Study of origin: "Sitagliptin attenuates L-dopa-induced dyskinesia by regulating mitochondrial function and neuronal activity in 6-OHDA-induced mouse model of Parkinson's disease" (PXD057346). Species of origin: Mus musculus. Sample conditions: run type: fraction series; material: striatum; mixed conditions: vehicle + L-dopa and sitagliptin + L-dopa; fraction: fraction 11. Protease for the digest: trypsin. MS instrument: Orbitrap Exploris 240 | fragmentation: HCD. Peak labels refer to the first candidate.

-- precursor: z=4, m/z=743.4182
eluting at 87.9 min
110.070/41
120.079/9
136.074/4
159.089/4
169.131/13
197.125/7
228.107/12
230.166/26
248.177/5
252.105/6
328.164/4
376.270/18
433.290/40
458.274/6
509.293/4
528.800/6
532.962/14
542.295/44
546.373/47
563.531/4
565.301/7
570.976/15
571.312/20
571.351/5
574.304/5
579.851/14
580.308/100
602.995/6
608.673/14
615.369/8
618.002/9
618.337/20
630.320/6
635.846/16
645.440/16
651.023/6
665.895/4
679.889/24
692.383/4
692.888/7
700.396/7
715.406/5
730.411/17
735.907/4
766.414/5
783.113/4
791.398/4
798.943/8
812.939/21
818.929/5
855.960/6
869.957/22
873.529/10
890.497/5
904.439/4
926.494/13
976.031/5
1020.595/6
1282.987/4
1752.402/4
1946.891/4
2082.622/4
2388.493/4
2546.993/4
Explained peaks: Imm-H = 110.07; Imm-F = 120.08; internal-PV-CO = 169.13; internal-PV = 197.13; cleaved tag = 230.17; internal-HN = 252.11; internal-MPV = 328.16; y1 = 376.27; y2 = 433.29; b2 = 458.27; b10³⁺ = 542.30; y3 = 546.37; b3 = 571.35; b6²⁺ = 579.85; b11³⁺ = 580.31; b7²⁺ = 615.37; b12³⁺ = 618.00; y4 = 645.44; b13³⁺ = 651.02; b8²⁺ = 679.89; b4 = 700.40; b10²⁺ = 812.94; b11²⁺ = 869.96; y6 = 873.53; b12²⁺ = 926.49; b13²⁺ = 976.03; y7 = 1020.60
Call: (tmt)-DLIETK(tmt)AEEHNIVFMPVIGK(tmt), 0.99
Modified residues: a TMT 6/10/11-plex tag on the N-terminus, a TMT 6/10/11-plex tag on K6 and a TMT 6/10/11-plex tag on K20 | Monoisotopic mass: 2969.6869 Da | Source protein: Tuftelin-interacting protein 11 (Tfip11, Q9ERA6) | Order taken from the database: D1-L2, T5-K6, E9-H10, M15-P16